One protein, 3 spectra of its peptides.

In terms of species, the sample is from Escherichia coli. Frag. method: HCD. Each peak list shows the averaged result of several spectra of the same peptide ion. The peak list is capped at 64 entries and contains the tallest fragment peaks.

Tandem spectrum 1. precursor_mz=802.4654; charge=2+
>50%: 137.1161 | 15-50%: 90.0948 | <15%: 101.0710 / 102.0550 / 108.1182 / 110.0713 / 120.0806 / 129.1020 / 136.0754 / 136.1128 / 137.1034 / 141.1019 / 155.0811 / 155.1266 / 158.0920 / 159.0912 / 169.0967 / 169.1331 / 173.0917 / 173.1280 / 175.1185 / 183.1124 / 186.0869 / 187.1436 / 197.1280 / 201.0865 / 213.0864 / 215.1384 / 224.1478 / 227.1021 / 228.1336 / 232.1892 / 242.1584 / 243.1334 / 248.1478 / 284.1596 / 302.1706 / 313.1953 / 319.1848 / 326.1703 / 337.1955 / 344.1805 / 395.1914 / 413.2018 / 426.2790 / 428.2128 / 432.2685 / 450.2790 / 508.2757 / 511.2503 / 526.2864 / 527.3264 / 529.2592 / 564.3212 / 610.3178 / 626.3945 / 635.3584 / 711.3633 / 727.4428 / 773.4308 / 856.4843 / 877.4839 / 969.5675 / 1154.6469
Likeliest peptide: AEK(+8)INALETVTIASK(+8) - 99%
Fragment matches:
immonium E: 102.06
y1-H2O: 137.12
y1: 155.13
a2: 173.09
b2: 201.09
y2-H2O: 224.15
y2: 242.16
internal TVT-H2O: 284.16
internal TVT: 302.17
y3: 313.20
b3-H2O: 319.18
internal LET-H2O: 326.17
b3: 337.20
internal LET: 344.18
y4: 426.28
internal NALE: 428.21
b4-H2O: 432.27
b4: 450.28
y5: 527.33
b5: 564.32
y6: 626.39
b6: 635.36
y7: 727.44
y8: 856.48
b8: 877.48
y9: 969.57
y11: 1154.65

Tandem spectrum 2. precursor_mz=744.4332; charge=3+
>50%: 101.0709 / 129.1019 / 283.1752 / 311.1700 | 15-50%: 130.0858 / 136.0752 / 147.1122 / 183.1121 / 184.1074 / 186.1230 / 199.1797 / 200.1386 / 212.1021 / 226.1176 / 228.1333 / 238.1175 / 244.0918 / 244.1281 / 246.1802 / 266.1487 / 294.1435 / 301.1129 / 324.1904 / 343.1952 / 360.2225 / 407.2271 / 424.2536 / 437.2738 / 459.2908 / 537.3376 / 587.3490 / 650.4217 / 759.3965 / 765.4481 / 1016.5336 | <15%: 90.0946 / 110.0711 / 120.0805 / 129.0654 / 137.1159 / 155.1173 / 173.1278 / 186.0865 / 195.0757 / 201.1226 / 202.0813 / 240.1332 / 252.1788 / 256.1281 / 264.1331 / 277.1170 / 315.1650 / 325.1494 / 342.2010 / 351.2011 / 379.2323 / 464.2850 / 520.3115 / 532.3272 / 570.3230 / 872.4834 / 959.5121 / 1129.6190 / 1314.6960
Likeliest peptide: QVILLDK(+8)VANLGSLGDQVNVK - 99%
Fragment matches:
a1: 101.07
y1-H2O: 129.10
y1-NH3: 130.09
y1: 147.11
a2: 200.14
b2: 228.13
y2: 246.18
internal GDQ: 301.11
internal GSLG: 315.17
b3-NH3: 324.19
internal LLD: 342.20
y3-NH3: 343.20
y3: 360.22
b4-NH3: 437.27
y4: 459.29
y5-NH3: 570.32
y5: 587.35
y7: 759.40
y8: 872.48
y9: 959.51
y10: 1016.53
y11: 1129.62
y13: 1314.70

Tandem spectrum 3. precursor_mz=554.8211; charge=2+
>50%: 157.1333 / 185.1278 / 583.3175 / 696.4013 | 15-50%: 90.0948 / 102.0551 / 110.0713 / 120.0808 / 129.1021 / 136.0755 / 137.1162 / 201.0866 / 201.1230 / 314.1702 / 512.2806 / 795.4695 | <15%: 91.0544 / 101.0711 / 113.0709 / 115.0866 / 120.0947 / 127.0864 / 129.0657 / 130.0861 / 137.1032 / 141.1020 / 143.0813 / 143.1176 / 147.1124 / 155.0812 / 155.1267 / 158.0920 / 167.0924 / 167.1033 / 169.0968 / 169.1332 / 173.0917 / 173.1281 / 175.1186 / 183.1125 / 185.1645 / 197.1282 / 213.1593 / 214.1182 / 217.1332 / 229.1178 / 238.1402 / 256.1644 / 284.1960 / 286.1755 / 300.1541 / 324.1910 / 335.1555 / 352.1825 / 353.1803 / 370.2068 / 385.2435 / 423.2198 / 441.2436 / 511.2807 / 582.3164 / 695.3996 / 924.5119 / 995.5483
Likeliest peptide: LAEVLAAANAR(+10) - 99%
Fragment matches:
immonium E: 102.06
internal AA-CO: 115.09
internal AA: 143.08
a2: 157.13
internal AE-CO: 173.09
b2: 185.13
internal VL-CO: 185.16
internal AE: 201.09
internal EV-CO: 201.12
internal VL: 213.16
internal AAA: 214.12
internal EV: 229.12
y2: 256.16
internal VLA: 284.20
a3: 286.18
internal AEV: 300.15
b3: 314.17
y3-NH3: 353.18
y3: 370.21
y4: 441.24
y5: 512.28
y6: 583.32
y7: 696.40
y8: 795.47
b10: 924.51
y10: 995.55

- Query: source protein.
  Large ribosomal subunit protein bL9 (rplI, P0A7R1).

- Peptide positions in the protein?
  QVILLDKVANLGSLGDQVNVK (2-22), LAEVLAAANAR (58-68), AEKINALETVTIASK (69-83).

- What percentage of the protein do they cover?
  32% coverage, from 47 of 149 residues.